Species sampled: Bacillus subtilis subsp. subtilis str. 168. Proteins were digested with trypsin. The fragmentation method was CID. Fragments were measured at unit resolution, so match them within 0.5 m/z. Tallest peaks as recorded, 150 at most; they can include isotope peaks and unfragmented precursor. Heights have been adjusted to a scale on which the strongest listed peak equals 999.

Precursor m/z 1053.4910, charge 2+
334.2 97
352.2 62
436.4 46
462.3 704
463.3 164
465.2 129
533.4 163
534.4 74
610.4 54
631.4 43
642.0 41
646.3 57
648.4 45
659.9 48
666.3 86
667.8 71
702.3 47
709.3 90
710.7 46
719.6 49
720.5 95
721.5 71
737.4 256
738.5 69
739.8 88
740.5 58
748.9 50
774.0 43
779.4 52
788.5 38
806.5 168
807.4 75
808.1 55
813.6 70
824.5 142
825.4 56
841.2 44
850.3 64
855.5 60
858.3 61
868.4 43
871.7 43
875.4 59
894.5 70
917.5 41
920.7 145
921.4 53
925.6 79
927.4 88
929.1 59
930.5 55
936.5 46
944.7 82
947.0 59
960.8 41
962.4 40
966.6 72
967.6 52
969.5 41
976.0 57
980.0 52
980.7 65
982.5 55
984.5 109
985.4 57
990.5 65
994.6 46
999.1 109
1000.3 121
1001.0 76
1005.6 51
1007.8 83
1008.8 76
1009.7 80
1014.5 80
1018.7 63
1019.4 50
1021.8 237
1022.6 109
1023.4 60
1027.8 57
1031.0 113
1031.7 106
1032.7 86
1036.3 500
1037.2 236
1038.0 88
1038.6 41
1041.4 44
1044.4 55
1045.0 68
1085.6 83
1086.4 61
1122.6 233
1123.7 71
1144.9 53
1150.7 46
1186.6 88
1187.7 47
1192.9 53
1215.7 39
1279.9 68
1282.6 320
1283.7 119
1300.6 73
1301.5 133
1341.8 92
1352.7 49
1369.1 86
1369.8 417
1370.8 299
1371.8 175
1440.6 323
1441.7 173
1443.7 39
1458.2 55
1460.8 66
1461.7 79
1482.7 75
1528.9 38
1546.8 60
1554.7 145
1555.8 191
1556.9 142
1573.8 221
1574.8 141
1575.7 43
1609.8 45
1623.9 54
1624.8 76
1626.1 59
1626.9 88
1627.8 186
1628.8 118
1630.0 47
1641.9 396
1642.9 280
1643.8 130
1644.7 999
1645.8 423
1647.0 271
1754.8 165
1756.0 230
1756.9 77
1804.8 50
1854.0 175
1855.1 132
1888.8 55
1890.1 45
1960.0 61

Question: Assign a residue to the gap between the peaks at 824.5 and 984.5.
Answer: Gap of 160.0 observed, consistent with residue mass 160.0 for cysteine (C) with carbamidomethylation.

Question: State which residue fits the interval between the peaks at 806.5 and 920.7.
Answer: Spacing 114.2 -> asparagine (N), residue mass 114.0.

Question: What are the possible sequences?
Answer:
1. HDVISNASC[+57.0215]TTNC[+57.0215]LAPFAK | 99%

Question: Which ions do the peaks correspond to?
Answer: y4 (462.3); y5 +A (533.4); y7 +C[+57.0215]L (806.5); y8 +N (920.7); y10 +TT (1122.6); y11 +C[+57.0215] (1282.6); y12 +S (1369.8); y13 +A (1440.6); y14 +N (1554.7); y15 +S (1641.9); y16 +I (1754.8); y17 +V (1854.0); y17²⁺ (927.4); b3 +HDV (352.2); b4 +I (465.2); b6 +SN (666.3); b7 +A (737.4); b8 +S (824.5); b9 +C[+57.0215] (984.5); b10 +T (1085.6); b11 +T (1186.6); b12 +N (1300.6); b14 +C[+57.0215]L (1573.8); b15 +A (1644.7); b17 +PF (1888.8); b18 +A (1960.0); y7-H2O (788.5); y12-NH3 (1352.7); y15-NH3 (1624.8); b3-H2O (334.2); b6-H2O (648.4); b7-NH3 (720.5); b13-NH3 (1443.7); b14-H2O (1555.8); b15-NH3 (1627.8); a7 (709.3); y4 iso1 (463.3); b7 iso1 (738.5); b8 iso1 (825.4); b9 iso1 (985.4); b10 iso1 (1086.4); y10 iso1 (1123.7); b11 iso1 (1187.7); y11 iso1 (1283.7); y12 iso1 (1370.8); y13 iso1 (1441.7); b14-H2O iso1 (1556.9); b14 iso1 (1574.8); b15-NH3 iso1 (1628.8); y15 iso1 (1642.9); b15 iso1 (1645.8); y17 iso1 (1855.1)